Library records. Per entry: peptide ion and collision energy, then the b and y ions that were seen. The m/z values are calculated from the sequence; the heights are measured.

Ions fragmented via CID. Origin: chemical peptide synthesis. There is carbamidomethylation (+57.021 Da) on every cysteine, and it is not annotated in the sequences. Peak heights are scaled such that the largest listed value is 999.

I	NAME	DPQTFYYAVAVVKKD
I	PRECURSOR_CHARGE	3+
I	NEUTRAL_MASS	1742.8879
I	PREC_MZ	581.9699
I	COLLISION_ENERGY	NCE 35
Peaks
(195.621 6) y3^2
(213.087 51) b2
(245.155 53) y4^2
(262.140 41) y2
(294.689 22) y5^2
(330.208 59) y6^2
(341.146 35) b3
(379.742 53) y7^2
(390.235 34) y3
(415.261 49) y8^2
(442.193 88) b4
(489.303 97) y4
(496.792 230) y9^2
(588.372 66) y5
(589.262 31) b5
(651.858 649) y11^2
(659.409 204) y6
(702.382 999) y12^2
(741.885 466) b13^2
(752.325 40) b6
(758.477 286) y7
(766.411 565) y13^2
(805.932 391) b14^2
(814.938 13) y14^2
(829.514 71) y8
(915.388 58) b7
(986.425 72) b8
(992.578 11) y9
(1085.494 13) b9
(1155.641 2) y10
(1156.531 19) b10
(1354.668 4) b12
(1482.763 1) b13

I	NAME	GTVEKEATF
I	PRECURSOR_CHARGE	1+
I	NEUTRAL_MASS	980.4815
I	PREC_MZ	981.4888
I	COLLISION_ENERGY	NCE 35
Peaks
(387.187 100) b4
(467.214 4) y4
(515.282 110) b5
(595.309 164) y5
(644.325 394) b6
(715.362 668) b7
(724.351 110) y6
(816.410 999) b8
(823.420 54) y7
(924.467 1) y8

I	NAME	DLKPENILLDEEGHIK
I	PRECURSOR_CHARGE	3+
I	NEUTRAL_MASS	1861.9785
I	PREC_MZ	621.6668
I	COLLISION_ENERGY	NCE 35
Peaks
(199.132 12) y3^2
(229.118 25) b2
(260.197 44) y2
(292.158 2) b5^2
(292.164 2) y5^2
(349.179 27) b6^2
(356.685 25) y6^2
(357.213 29) b3
(397.256 38) y3
(405.721 143) b7^2
(414.198 63) y7^2
(454.266 163) b4
(454.277 163) y4
(462.263 123) b8^2
(470.740 224) y8^2
(518.805 63) b9^2
(527.282 177) y9^2
(576.319 55) b10^2
(583.309 717) b5
(583.320 717) y5
(583.824 717) y10^2
(640.840 33) b11^2
(640.846 33) y11^2
(697.352 276) b6
(705.362 13) b12^2
(705.367 13) y12^2
(712.362 213) y6
(753.894 999) y13^2
(802.402 257) b14^2
(810.436 665) b7
(817.941 114) y14^2
(827.389 783) y7
(858.944 234) b15^2
(923.520 324) b8
(940.473 657) y8
(1036.604 45) b9
(1053.557 130) y9
(1151.631 26) b10
(1166.642 4) y10
(1280.673 6) b11
(1280.684 6) y11
(1409.716 1) b12
(1409.727 1) y12
(1466.737 1) b13

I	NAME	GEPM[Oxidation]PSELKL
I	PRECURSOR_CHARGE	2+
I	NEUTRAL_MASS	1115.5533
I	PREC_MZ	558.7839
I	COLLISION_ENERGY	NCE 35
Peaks
(187.071 10) b2
(260.197 20) y2
(284.124 1) b3
(373.281 14) y3
(417.225 1) y7^2
(431.159 27) b4
(465.752 999) y8^2
(493.237 6) b9^2
(502.324 2) y4
(528.212 1) b5
(530.273 2) y9^2
(589.356 1) y5
(615.244 2) b6
(686.408 45) y6
(744.287 9) b7
(833.444 3) y7
(857.371 34) b8
(930.496 62) y8
(985.466 4) b9

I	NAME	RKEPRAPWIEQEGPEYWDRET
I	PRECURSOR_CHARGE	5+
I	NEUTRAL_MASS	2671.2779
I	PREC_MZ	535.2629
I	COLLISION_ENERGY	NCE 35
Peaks
(171.104 4) b4^3
(203.108 1) y3^2
(223.138 2) b5^3
(246.817 3) b6^3
(249.108 9) y2
(256.153 3) b4^2
(260.622 5) y4^2
(279.168 3) b7^3
(285.203 7) b2
(334.204 4) b5^2
(341.195 14) b8^3
(353.661 268) y5^2
(369.722 141) b6^2
(378.889 91) b9^3
(405.209 50) y3
(414.246 20) b3
(418.248 11) b7^2
(421.903 400) b10^3
(435.193 187) y6^2
(464.590 251) b11^3
(507.604 331) b12^3
(511.288 96) b8^2
(511.299 96) b4
(520.236 357) y4
(526.611 232) b13^3
(548.241 29) y8^2
(558.962 37) b14^3
(567.830 188) b9^2
(576.751 110) y9^2
(632.352 174) b10^2
(641.273 131) y10^2
(656.331 999) b16^3
(667.400 21) b5
(696.381 136) b11^2
(705.302 167) y11^2
(706.315 318) y5
(718.357 32) b17^3
(738.437 10) b6
(753.687 27) y18^3
(760.902 65) b12^2
(769.823 45) y12^2
(789.413 63) b13^2
(796.701 2) y19^3
(808.733 5) b19^3
(826.365 6) y13^2
(835.490 3) b7
(839.400 3) y20^3
(851.747 5) b20^3
(869.379 51) y6
(902.460 68) b15^2
(983.992 4) b16^2
(998.421 4) y7
(1003.450 1) y16^2
(1021.569 1) b8
(1077.032 1) b17^2
(1095.474 1) y8
(1134.545 1) b18^2
(1134.653 1) b9
(1152.496 1) y9
(1212.596 1) b19^2
(1258.596 1) y20^2
(1281.538 1) y10
(1391.754 1) b11

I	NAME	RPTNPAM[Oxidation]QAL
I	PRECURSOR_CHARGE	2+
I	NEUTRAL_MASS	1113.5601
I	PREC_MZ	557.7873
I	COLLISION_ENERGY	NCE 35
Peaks
(203.139 13) y2
(254.161 16) b2
(319.174 1) b6^2
(331.198 17) y3
(355.209 11) b3
(392.692 18) b7^2
(456.721 126) b8^2
(469.252 103) b4
(478.233 53) y4
(492.240 999) b9^2
(549.270 63) y5
(566.305 2) b5
(637.342 39) b6
(646.323 74) y6
(760.366 10) y7
(784.377 69) b7
(861.413 9) y8
(912.436 41) b8
(958.466 1) y9
(983.473 14) b9

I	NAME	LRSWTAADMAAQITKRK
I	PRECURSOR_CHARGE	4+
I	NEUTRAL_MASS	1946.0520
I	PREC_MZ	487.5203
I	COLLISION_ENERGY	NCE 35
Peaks
(144.441 1) y3^3
(147.113 13) y1
(215.818 5) y5^3
(216.158 5) y3^2
(258.505 20) y6^3
(270.192 28) b2
(272.156 12) b4^2
(282.184 6) y7^3
(303.214 11) y2
(322.679 95) b5^2
(349.543 130) y9^3
(357.224 28) b3
(358.198 213) b6^2
(387.253 20) y6^2
(387.885 124) y10^3
(393.716 172) b7^2
(411.564 232) y11^3
(422.772 152) y7^2
(431.309 43) y3
(435.243 117) y12^3
(451.230 147) b8^2
(458.290 384) y8^2
(468.926 732) y13^3
(516.750 73) b9^2
(523.811 337) y9^2
(530.952 11) y14^3
(532.357 16) y4
(543.304 92) b4
(548.956 11) b15^3
(552.269 121) b10^2
(581.324 539) y10^2
(600.989 289) b16^3
(611.997 17) y16^3
(616.843 999) y11^2
(644.352 113) b5
(645.441 77) y5
(651.817 14) b12^2
(652.361 348) y12^2
(702.885 45) y13^2
(708.359 14) b13^2
(715.389 176) b6
(773.499 63) y6
(786.426 37) b7
(822.930 1) b15^2
(839.441 1) y15^2
(844.536 7) y7
(901.453 22) b8
(915.573 1) y8
(1032.493 1) b9
(1103.530 1) b10

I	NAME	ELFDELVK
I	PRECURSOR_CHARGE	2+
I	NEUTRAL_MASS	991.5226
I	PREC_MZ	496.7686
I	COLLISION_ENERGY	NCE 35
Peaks
(147.113 204) y1
(243.134 105) b2
(246.181 668) y2
(302.171 5) y5^2
(359.265 559) y3
(375.705 999) y6^2
(390.202 30) b3
(488.308 637) y4
(505.229 27) b4
(603.335 734) y5
(634.272 4) b5
(747.356 20) b6
(750.403 561) y6
(846.424 33) b7
(863.487 4) y7

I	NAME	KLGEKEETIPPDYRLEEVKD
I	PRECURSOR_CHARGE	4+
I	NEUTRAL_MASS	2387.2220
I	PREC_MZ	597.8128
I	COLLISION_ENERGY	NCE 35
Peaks
(181.108 1) y3^2
(186.120 1) b5^3
(229.134 6) b6^3
(242.186 8) b2
(262.140 28) y2
(272.148 1) b7^3
(296.831 8) y7^3
(299.208 4) b3
(310.150 167) y5^2
(343.198 9) b6^2
(343.526 9) b9^3
(351.185 3) y8^3
(361.208 86) y3
(366.692 3) y6^2
(389.528 8) y9^3
(407.719 23) b7^2
(408.227 23) b11^3
(428.250 27) b4
(446.570 5) b12^3
(458.243 23) b8^2
(490.251 17) y4
(500.924 207) b13^3
(514.785 205) b9^2
(525.607 9) y13^3
(526.275 999) y8^2
(552.958 28) b14^3
(556.345 33) b5
(563.311 64) b10^2
(568.621 9) y14^3
(590.653 2) b15^3
(611.635 5) y15^3
(619.293 5) y5
(632.314 80) y10^2
(633.667 38) b16^3
(654.334 10) y16^3
(669.351 831) b12^2
(676.681 159) b17^3
(680.841 897) y11^2
(685.388 14) b6
(697.348 9) y17^3
(709.704 124) b18^3
(716.355 73) y18^3
(732.377 7) y6
(737.383 43) y12^2
(750.883 8) b13^2
(752.402 47) b19^3
(754.050 157) y19^3
(814.430 27) b7
(852.428 16) y14^2
(885.475 5) b15^2
(888.479 4) y7
(915.478 22) b8
(916.949 18) y15^2
(1014.518 47) b17^2
(1028.562 240) b9
(1045.518 1) y17^2
(1051.542 8) y8
(1064.052 17) b18^2
(1125.615 1) b10
(1130.571 3) y19^2
(1166.569 1) y9
(1263.622 4) y10
(1337.695 1) b12
(1360.674 2) y11

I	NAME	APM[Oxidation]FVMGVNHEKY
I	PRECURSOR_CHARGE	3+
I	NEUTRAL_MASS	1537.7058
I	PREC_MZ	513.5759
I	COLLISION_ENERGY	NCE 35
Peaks
(169.097 23) b2
(182.081 187) y1
(220.113 1) y3^2
(288.642 6) y4^2
(310.176 7) y2
(316.133 5) b3
(345.664 10) y5^2
(395.198 11) y6^2
(423.709 552) y7^2
(439.219 129) y3
(463.201 14) b4
(538.763 38) y9^2
(550.754 5) b10^2
(562.269 15) b5
(576.278 11) y4
(612.298 96) y10^2
(615.276 15) b11^2
(679.323 48) b12^2
(685.815 74) y11^2
(690.321 81) y5
(693.310 6) b6
(734.342 22) y12^2
(750.331 11) b7
(789.389 2) y6
(846.410 999) y7
(849.400 5) b8
(963.443 2) b9
(977.451 9) y8
(1076.519 2) y9
(1100.502 1) b10
(1223.588 1) y10
(1229.544 1) b11

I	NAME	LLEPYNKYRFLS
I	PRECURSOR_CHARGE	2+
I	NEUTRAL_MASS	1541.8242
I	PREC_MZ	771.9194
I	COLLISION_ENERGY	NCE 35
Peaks
(219.134 1) y2
(227.175 30) b2
(356.218 34) b3
(366.202 3) y3
(407.235 3) y6^2
(429.740 1) b7^2
(453.271 4) b4
(464.256 22) y7^2
(511.271 4) b8^2
(522.303 78) y4
(545.788 38) y8^2
(589.322 87) b9^2
(594.314 999) y9^2
(616.334 10) b5
(658.835 146) y10^2
(662.856 97) b10^2
(685.367 184) y5
(715.377 83) y11^2
(719.398 116) b11^2
(730.377 15) b6
(813.462 103) y6
(858.472 11) b7
(927.505 135) y7
(1021.535 24) b8
(1090.568 45) y8
(1177.636 18) b9
(1187.621 451) y9
(1316.663 73) y10
(1324.705 4) b10
(1429.747 2) y11
(1437.789 1) b11